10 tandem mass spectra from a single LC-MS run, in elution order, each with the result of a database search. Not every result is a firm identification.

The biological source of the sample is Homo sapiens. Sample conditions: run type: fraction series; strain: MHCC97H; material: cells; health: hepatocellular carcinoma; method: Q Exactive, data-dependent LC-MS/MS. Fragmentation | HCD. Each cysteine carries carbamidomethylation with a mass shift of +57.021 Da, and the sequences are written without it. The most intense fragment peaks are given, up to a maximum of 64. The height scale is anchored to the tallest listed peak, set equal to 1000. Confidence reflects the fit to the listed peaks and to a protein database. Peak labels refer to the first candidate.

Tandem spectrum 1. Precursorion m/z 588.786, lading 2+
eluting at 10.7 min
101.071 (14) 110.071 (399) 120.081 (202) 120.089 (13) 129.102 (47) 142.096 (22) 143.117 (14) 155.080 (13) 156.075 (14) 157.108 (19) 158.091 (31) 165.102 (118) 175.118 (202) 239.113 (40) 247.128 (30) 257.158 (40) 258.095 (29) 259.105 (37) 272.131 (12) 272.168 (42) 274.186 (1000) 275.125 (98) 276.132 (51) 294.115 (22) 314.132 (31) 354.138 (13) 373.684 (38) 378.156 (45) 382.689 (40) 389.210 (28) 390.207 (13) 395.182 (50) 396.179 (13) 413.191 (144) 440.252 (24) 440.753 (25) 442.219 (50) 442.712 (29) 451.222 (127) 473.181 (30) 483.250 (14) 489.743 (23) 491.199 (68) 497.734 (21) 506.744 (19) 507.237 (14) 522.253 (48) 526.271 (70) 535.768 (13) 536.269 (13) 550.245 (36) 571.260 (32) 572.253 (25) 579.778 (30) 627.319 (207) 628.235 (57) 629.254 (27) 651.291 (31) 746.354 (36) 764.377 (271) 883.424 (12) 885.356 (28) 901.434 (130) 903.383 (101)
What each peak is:
175.118: y1 +R
274.186: y2 +V
389.210: y3 +D
526.271: y4 +H
627.319: y5 +T
764.377: y6 +H
382.689: y6^2
901.434: y7 +H
451.222: y7^2
276.132: b2 +FQ
413.191: b3 +H
550.245: b4 +H
651.291: b5 +T
903.383: b7 +HD
157.108: y1-18
158.091: y1-17
257.158: y2-17
373.684: y6-18^2
883.424: y7-18
442.219: y7-18^2
442.712: y7-17^2
259.105: b2-17
395.182: b3-18
522.253: a4
579.778: precursor-18^2
239.113: HT internal
247.128: HH-28 internal
275.125: HH internal
354.138: THD internal
491.199: HTHD internal
101.071: imm Q
110.071: imm H
120.081: imm F
Hits:
1) FQHHTHDVR (confidence 99%)
Organism: Homo sapiens
Order not fixed by the main ion series: F1-Q2

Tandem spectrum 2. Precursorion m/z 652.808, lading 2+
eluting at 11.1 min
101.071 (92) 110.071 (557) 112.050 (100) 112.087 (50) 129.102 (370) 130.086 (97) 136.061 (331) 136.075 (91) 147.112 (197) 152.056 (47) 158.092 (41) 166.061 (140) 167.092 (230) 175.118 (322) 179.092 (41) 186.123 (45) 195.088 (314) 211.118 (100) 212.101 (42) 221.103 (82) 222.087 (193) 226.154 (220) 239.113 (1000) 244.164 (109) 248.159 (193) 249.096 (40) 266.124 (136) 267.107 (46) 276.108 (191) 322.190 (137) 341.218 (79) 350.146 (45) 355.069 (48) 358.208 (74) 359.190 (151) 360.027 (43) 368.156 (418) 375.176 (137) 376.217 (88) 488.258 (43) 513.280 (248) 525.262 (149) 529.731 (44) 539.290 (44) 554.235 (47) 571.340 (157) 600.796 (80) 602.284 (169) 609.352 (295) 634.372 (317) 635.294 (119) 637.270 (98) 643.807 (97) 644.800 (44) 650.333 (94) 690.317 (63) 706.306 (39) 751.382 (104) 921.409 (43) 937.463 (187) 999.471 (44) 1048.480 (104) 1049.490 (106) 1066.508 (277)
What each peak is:
147.112: y1 +K
248.159: y2 +T
376.217: y3 +Q
513.280: y4 +H
650.333: y5 +H
751.382: y6 +T
937.463: y7 +W
1066.508: y8 +E
602.284: y9^2 +H
239.113: b2 +TH
368.156: b3 +E
554.235: b4 +W
129.102: y1-18
130.086: y1-17
358.208: y3-18
359.190: y3-17
221.103: b2-18
350.146: b3-18
637.270: b5-18
211.118: a2
643.807: precursor-18^2
249.096: HE-18 internal
266.124: HQ internal
267.107: HE internal
101.071: imm Q
110.071: imm H
Hits:
1) THEWTHHQTK (confidence 99%)
Organism: Homo sapiens
Order not fixed by the main ion series: none

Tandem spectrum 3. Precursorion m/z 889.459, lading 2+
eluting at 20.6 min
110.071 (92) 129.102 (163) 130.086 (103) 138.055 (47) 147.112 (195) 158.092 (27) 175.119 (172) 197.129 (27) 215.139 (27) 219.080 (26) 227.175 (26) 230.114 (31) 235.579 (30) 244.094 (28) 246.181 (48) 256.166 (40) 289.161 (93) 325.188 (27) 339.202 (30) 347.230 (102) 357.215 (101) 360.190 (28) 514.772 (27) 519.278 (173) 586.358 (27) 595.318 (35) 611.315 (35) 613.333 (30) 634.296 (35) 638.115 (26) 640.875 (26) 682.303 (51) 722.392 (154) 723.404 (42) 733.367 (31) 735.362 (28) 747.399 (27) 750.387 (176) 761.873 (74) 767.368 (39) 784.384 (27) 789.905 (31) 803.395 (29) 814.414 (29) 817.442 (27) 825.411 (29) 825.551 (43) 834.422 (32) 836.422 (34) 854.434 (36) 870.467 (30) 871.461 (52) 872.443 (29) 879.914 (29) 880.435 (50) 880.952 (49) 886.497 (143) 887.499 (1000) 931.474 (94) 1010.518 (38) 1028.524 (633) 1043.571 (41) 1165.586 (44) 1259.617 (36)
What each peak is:
147.112: y1 +K
246.181: y2 +V
347.230: y3 +T
519.278: y5 +GD
634.296: y6 +N[Deamidated]
735.362: y7 +T
834.422: y8 +V
931.474: y9 +P
1028.524: y10 +P
514.772: y10^2
1165.586: y11 +H
761.873: y14^2 +TQQ
256.166: b3 +AAL
357.215: b4 +T
613.333: b6 +QQ
750.387: b7 +H
1043.571: b10 +PPV
1259.617: b12 +TN[Deamidated]
129.102: y1-18
130.086: y1-17
1010.518: y10-18
339.202: b4-18
595.318: b6-18
733.367: b7-17
722.392: a7
880.435: precursor-18^2
880.952: precursor-17^2
197.129: PV internal
215.139: LT internal
230.114: TQ internal
110.071: imm H
Hits:
1) AALTQQHPPVTN[Deamidated]GDTVK (confidence 99%)
Organism: Homo sapiens
Order not fixed by the main ion series: A1-L3, G13-D14

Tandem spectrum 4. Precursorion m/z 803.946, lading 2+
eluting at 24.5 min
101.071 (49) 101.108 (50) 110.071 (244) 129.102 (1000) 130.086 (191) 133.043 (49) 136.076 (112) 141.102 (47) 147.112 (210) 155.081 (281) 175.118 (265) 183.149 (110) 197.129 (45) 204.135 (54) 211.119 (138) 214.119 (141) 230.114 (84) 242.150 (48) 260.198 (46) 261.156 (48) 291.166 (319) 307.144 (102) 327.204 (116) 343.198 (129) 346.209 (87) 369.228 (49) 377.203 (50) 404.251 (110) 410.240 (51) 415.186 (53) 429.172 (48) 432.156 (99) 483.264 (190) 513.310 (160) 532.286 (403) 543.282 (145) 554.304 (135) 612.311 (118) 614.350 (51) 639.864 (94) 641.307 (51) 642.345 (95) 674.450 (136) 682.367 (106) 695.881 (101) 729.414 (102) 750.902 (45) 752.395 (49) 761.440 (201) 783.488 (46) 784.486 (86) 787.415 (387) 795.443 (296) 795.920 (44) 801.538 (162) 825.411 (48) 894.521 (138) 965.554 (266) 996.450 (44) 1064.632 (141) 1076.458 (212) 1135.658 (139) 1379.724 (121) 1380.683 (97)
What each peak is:
147.112: y1 +K
346.209: y3 +QA
483.264: y4 +H
554.304: y5 +A
682.367: y6 +Q
795.443: y7 +L
894.521: y8 +V
965.554: y9 +A
1064.632: y10 +V
1135.658: y11 +A
1379.724: y13 +DE
343.198: b3 +KVD
543.282: b5 +EA
642.345: b6 +V
129.102: y1-18
130.086: y1-17
101.108: a1
614.350: a6
242.150: AVA internal
415.186: VDEA internal
101.071: imm Q
110.071: imm H
Hits:
1) KVDEAVAVLQAHQAK (confidence 99%)
Order not fixed by the main ion series: K1-V2, Q13-A14

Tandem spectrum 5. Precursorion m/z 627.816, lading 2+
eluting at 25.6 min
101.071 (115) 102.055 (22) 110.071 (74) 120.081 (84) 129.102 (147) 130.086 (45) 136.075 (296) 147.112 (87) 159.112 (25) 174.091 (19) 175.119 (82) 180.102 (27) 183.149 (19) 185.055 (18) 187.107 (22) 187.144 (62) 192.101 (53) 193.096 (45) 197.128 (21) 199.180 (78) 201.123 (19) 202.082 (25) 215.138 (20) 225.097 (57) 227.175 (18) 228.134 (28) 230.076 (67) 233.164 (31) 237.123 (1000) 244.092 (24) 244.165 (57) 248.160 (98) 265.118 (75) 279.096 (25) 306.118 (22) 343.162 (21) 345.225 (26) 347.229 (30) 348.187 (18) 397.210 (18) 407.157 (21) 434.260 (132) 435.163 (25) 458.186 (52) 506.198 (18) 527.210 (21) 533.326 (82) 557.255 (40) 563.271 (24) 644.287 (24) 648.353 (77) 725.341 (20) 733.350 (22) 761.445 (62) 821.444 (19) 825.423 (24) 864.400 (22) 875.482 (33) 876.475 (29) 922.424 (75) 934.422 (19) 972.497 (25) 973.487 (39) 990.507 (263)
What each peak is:
147.112: y1 +K
248.160: y2 +T
347.229: y3 +V
434.260: y4 +S
533.326: y5 +V
648.353: y6 +D
761.445: y7 +L
875.482: y8 +N
990.507: y9 +N[Deamidated]
265.118: b2 +TY
129.102: y1-18
130.086: y1-17
972.497: y9-18
973.487: y9-17
237.123: a2
159.112: VS-28 internal
187.107: VS internal
201.123: VT internal
202.082: N[Deamidated]N-28 internal
228.134: NL internal
230.076: N[Deamidated]N internal
279.096: YN[Deamidated] internal
343.162: N[Deamidated]NL internal
458.186: N[Deamidated]NLD internal
136.075: imm Y
Hits:
1) TYN[Deamidated]NLDVSVTK (confidence 80%)
2) TYNN[Deamidated]LDVSVTK (confidence 20%)
Organism: Homo sapiens

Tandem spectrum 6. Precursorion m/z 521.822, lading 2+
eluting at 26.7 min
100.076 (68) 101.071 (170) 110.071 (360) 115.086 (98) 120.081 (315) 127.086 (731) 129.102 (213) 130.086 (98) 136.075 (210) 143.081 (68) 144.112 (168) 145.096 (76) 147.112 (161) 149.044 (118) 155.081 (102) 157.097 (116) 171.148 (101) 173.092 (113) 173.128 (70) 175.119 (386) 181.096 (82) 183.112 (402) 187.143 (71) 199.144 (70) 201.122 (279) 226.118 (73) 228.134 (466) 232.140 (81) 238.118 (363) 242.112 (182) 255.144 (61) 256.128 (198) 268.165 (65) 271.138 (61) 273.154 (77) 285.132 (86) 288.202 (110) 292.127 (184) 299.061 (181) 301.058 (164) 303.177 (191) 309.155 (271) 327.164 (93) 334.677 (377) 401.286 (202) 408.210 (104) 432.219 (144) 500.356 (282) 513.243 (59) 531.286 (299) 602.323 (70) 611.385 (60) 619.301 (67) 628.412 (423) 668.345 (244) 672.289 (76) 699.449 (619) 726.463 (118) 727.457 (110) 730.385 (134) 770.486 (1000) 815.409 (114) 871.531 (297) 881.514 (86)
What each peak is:
175.119: y1 +R
288.202: y2 +I
401.286: y3 +L
500.356: y4 +V
628.412: y5 +Q
699.449: y6 +A
770.486: y7 +A
871.531: y8 +T
273.154: b2 +[Carbamyl]-KT
611.385: y5-17
255.144: b2-18
256.128: b2-17
327.164: b3-17
144.112: a1
271.138: AAQ internal
101.071: imm Q
Hits:
1) [Carbamyl]-KTAAQVLIR (confidence 99%)
Organism: Homo sapiens
Order not fixed by the main ion series: none

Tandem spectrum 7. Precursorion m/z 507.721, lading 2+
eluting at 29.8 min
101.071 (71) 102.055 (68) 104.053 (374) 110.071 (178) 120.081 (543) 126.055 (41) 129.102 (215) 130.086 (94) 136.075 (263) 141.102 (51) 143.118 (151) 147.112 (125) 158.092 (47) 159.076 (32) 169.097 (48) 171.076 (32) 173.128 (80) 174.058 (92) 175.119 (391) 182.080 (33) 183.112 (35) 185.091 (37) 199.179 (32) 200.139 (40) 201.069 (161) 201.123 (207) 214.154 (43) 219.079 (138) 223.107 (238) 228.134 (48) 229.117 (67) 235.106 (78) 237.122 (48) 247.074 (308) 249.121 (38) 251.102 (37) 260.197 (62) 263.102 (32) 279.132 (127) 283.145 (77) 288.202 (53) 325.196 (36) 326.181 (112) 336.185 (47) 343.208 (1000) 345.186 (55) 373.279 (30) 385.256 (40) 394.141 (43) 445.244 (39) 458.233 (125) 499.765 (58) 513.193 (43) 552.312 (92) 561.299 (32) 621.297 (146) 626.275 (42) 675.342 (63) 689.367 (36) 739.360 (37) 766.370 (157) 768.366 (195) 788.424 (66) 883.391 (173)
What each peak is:
175.119: y1 +R
343.208: y3 +PA
458.233: y4 +D
621.297: y5 +Y
768.366: y6 +F
883.391: y7 +D
247.074: b2 +MD
394.141: b3 +F
158.092: y1-17
325.196: y3-18
326.181: y3-17
219.079: a2
141.102: PA-28 internal
169.097: PA internal
235.106: DF-28 internal
263.102: DF internal
104.053: imm M
120.081: imm F
136.075: imm Y
Hits:
1) MDFYDPAR (confidence 99%)
Organism: Homo sapiens
Order not fixed by the main ion series: P6-A7

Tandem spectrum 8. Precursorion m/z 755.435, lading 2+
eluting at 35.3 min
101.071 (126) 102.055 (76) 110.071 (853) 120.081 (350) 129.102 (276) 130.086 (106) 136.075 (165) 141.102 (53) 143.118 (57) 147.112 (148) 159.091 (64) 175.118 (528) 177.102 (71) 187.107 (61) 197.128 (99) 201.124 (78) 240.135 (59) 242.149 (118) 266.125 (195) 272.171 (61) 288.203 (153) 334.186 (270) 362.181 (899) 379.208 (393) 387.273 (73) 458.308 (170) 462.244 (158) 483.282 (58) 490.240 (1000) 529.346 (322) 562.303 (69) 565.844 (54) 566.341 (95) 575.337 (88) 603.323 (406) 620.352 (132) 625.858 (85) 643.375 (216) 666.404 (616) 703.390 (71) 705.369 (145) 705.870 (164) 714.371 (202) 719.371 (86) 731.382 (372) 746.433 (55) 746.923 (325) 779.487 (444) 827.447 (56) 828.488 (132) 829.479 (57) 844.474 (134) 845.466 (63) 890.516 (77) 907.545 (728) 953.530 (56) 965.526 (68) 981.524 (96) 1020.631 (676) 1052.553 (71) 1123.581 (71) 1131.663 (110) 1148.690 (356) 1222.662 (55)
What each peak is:
175.118: y1 +R
288.203: y2 +L
387.273: y3 +V
458.308: y4 +A
529.346: y5 +A
666.404: y6 +H
779.487: y7 +L
907.545: y8 +Q
1020.631: y9 +L
1148.690: y10 +Q
643.375: y11^2 +H
362.181: b3 +[Gln->pyro-Glu]-QLH
490.240: b4 +Q
603.323: b5 +L
731.382: b6 +Q
981.524: b8 +LH
1052.553: b9 +A
562.303: b10^2 +A
1222.662: b11 +V
890.516: y8-17
1131.663: y10-17
827.447: b7-17
197.128: a2
334.186: a3
462.244: a4
703.390: a6
953.530: a8
746.433: precursor-18^2
746.923: precursor-17^2
242.149: QL internal
266.125: HQ internal
379.208: LHQ internal
101.071: imm Q
110.071: imm H
Hits:
1) [Gln->pyro-Glu]-QLHQLQLHAAVLR (confidence 99%)
Organism: Homo sapiens
Order not fixed by the main ion series: Q1-L2

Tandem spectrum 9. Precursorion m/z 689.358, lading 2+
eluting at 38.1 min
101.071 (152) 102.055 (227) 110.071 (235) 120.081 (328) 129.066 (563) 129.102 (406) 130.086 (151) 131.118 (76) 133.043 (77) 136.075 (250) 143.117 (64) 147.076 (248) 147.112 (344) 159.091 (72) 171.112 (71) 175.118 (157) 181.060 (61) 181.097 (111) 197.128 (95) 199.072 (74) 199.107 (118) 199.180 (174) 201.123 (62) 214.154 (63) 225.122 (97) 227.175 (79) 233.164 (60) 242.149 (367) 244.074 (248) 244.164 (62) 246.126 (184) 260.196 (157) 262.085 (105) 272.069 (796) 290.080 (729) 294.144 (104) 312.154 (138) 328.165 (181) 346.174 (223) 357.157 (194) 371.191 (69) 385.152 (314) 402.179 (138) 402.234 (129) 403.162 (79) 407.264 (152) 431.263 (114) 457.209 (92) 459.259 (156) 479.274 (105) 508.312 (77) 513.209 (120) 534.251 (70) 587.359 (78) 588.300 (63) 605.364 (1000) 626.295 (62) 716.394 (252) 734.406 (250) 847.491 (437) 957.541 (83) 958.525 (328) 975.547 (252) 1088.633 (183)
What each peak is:
147.112: y1 +K
260.196: y2 +I
407.264: y3 +F
508.312: y4 +T
605.364: y5 +P
734.406: y6 +E
847.491: y7 +L
975.547: y8 +Q
1088.633: y9 +I
290.080: b2 +EC
403.162: b3 +I
129.102: y1-18
130.086: y1-17
587.359: y5-18
716.394: y6-18
957.541: y8-18
958.525: y8-17
479.274: y8-18^2
272.069: b2-18
385.152: b3-18
513.209: b4-18
626.295: b5-18
102.055: a1
262.085: a2
171.112: PT-28 internal
181.097: PT-18 internal
199.107: PT internal
214.154: IQ-28 internal
242.149: IQ internal
328.165: PTF-18 internal
346.174: PTF internal
371.191: QLE internal
402.179: CIQ internal
459.259: PTFI internal
101.071: imm Q
120.081: imm F
133.043: imm C(cam)
Hits:
1) ECIQLEPTFIK (confidence 99%)
Organism: Homo sapiens
Order not fixed by the main ion series: E1-C2

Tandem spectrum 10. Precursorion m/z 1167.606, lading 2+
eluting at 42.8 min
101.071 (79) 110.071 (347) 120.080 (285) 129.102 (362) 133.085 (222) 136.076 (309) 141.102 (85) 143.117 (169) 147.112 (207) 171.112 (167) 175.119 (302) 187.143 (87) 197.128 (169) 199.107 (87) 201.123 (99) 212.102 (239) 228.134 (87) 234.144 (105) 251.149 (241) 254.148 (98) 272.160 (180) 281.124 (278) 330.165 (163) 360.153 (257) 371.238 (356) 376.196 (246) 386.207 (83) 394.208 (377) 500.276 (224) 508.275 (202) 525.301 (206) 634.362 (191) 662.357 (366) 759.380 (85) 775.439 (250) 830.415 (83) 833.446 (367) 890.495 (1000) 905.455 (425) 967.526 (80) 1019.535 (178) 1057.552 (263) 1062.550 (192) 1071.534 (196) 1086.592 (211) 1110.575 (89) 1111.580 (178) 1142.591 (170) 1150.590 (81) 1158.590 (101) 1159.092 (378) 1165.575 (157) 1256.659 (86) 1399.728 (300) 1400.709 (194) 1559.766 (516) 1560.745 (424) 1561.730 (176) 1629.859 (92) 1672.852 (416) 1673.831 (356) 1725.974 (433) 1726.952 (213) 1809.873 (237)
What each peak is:
175.119: y1 +R
371.238: y3 +PV
500.276: y4 +E
759.380: y6 +CV
830.415: y7 +A
1142.591: y10 +AQL
1399.728: y13 +GSL
1559.766: y14 +C
1672.852: y15 +L
905.455: y16^2 +H
1110.575: y20^2
212.102: b2 +NP
525.301: b5 +SLL
662.357: b6 +H
775.439: b7 +L
281.124: b3-18
394.208: b4-18
508.275: b5-17
1071.534: b20-18^2
634.362: a6
1158.590: precursor-18^2
1159.092: precursor-17^2
254.148: SLA-18 internal
272.160: SLA internal
101.071: imm Q
110.071: imm H
Hits:
1) NPSLLHLCGSLAQLACVEPVR (confidence 99%)
Organism: Homo sapiens
Order not fixed by the main ion series: S3-L5, G9-L11, A12-L14, C16-V17, P19-V20